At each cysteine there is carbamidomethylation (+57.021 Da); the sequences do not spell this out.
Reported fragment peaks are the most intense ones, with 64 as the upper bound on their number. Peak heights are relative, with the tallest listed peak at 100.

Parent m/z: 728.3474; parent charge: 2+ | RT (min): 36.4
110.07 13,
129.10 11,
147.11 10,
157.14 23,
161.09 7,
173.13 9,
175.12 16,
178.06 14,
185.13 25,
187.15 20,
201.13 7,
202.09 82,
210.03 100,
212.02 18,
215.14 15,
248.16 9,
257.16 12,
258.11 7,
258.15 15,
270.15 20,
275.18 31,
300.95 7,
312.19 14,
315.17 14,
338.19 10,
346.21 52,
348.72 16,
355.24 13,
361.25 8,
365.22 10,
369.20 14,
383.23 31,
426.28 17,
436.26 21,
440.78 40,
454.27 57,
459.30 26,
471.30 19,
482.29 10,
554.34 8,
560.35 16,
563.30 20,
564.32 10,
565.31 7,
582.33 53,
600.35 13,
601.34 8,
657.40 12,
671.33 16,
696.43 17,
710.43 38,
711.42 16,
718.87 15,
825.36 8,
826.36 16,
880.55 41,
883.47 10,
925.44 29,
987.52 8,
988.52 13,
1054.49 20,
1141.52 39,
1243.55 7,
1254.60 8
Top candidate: SNLSEGDNDYLTK - secure
Modifications: none; Elemental formula: C60H94N16O26; Error: +19.0 ppm; Bond coverage: 7 of 12; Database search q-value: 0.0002; Protein: Putative TetR family transcriptional regulator (BTBSAS_140061, A0A1D2KRU2); Protein's organism: Brochothrix thermosphacta; Precursor neutral mass: 1454.680 Da; Order not shown by the fragments: S1-N2, G6-Y10
Ion assignments:
129.10	y1-H2O
147.11	y1
202.09	b2
248.16	y2
315.17	b3
361.25	y3
925.44	y8
1054.49	y9
1141.52	y10
1254.60	y11

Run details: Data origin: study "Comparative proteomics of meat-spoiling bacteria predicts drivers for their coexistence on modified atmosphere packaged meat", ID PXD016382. Recorded for this sample: material: bacterial cells; medium: meat simulation medium; time: exponential growth phase. Proteins were subjected to digestion with trypsin. Peptides were fragmented with HCD and the spectra were recorded on Q Exactive HF-X.